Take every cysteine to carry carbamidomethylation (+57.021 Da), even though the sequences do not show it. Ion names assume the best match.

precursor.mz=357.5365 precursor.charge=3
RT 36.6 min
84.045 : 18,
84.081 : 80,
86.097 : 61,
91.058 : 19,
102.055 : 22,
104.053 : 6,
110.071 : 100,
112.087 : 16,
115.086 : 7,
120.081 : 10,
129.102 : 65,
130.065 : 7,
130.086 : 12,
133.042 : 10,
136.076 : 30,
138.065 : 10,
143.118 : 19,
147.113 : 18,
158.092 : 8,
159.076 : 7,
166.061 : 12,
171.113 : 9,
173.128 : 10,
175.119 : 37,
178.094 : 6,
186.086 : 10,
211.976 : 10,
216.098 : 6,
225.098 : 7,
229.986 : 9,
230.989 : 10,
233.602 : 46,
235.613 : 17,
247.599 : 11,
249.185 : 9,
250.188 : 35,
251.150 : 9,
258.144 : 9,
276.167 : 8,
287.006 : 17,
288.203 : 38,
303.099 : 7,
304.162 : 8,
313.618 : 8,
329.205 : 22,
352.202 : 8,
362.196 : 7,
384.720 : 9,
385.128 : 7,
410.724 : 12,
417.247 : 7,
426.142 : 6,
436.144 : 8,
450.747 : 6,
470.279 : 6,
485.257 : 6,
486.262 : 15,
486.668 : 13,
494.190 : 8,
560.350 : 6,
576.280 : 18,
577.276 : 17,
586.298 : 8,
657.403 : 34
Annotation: y_1+ +R = 175.119, y_5+ = 560.350, y_6+ +P = 657.403, y_6++ = 329.205, y_8++ +NE = 450.747, y_9++ +A = 486.262, b_2+ +VA = 171.113, y_1-NH3+ = 158.092, y_7-H2O++ = 384.720, a_2+ = 143.118, Imm-E-H2O = 84.045, Imm-K-NH3 = 84.081, Imm-L/I = 86.097, Imm-E = 102.055, Imm-R-NH3 = 112.087
Peptide: VANEPSLKGR [99%]
Calculated monoisotopic mass: 1069.5880 Da
Error: -0.3 ppm
Intensity explained: 33%
Cleavages seen: 5 of 9
Species: Homo sapiens

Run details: The study's record names Homo sapiens and Mus musculus. Protease: trypsin. Acquisition instrument: Q Exactive.